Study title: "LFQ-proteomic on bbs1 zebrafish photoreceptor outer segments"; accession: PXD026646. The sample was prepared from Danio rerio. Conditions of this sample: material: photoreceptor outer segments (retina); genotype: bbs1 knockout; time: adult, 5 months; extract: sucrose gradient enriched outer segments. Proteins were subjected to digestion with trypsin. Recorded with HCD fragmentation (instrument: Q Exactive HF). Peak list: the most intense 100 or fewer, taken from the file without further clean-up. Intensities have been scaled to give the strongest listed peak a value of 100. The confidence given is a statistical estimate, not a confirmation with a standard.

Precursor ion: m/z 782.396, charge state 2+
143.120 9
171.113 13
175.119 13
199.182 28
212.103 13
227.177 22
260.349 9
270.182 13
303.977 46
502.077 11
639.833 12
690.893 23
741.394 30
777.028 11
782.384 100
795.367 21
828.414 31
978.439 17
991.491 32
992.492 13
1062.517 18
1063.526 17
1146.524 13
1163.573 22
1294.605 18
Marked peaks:
y1 +R: 175.119
y7: 741.394
y8 +S: 828.414
y9 +Y: 991.491
y10 +A: 1062.517
y11 +T: 1163.573
y12 +M: 1294.605
b2 +GL: 171.113
b3 +V: 270.182
y11-NH3: 1146.524
a2: 143.120
y9 M+1: 992.492
y10 M+1: 1063.526
Rank 1: GLVMTAYSPLGSPDR (confident)
Modified residues: none | Molecular formula: C68H110N18O22S | Monoisotopic mass: 1562.7763 Da | Explained intensity: 43% | Backbone bonds with an ion: 8 of 14 | Protein: Aldo-keto reductase family 1 member A1-B (akr1a1b, Q568L5) | Residues: 203-217 | Protein's organism: Danio rerio | Order not fixed by the main ion series: G1-L2, P9-D14